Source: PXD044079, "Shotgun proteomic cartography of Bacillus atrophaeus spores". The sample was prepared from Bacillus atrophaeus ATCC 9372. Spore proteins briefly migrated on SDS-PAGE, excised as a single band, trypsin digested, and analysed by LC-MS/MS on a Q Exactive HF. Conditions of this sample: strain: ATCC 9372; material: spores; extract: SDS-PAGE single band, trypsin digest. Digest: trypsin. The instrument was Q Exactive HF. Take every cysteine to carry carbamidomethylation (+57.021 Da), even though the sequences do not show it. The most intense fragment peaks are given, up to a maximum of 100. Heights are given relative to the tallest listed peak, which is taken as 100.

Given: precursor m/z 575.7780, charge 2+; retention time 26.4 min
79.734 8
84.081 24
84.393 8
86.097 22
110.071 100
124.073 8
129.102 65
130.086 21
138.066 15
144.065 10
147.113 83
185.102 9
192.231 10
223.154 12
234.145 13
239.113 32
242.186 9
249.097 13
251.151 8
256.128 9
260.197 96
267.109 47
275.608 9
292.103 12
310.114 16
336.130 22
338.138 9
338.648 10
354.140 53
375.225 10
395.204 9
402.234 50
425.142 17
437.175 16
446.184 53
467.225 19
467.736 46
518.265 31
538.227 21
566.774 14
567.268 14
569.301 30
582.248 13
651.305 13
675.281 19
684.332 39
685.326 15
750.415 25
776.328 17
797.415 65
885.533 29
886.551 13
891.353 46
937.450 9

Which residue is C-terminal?
K, that is, lysine.

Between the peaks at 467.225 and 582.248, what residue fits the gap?
gap=115.023; residue=aspartate (D); residue mass=115.027

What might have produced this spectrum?
- DTHIDGHDIK | very high

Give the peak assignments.
- immonium K-NH3, 84.081
- immonium L/I, 86.097
- immonium H, 110.071
- y1-H2O, 129.102
- y1-NH3, 130.086
- y1, 147.113
- int HI-CO, 223.154
- int TH, 239.113
- y2-H2O, 242.186
- int HI, 251.151
- y2, 260.197
- int DGH, 310.114
- b3-H2O, 336.130
- b3, 354.140
- y3, 375.225
- int DGHD, 425.142
- b8-H2O 2+, 437.175
- b8 2+, 446.184
- b4, 467.225
- y8 2+, 467.736
- y9 2+, 518.265
- precursor-H2O 2+, 566.774
- precursor-NH3 2+, 567.268
- y5, 569.301
- b5, 582.248
- y6, 684.332
- b7, 776.328
- y7, 797.415
- b8, 891.353

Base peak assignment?
m/z 110.071 is due to immonium H, that is, the immonium ion of histidine.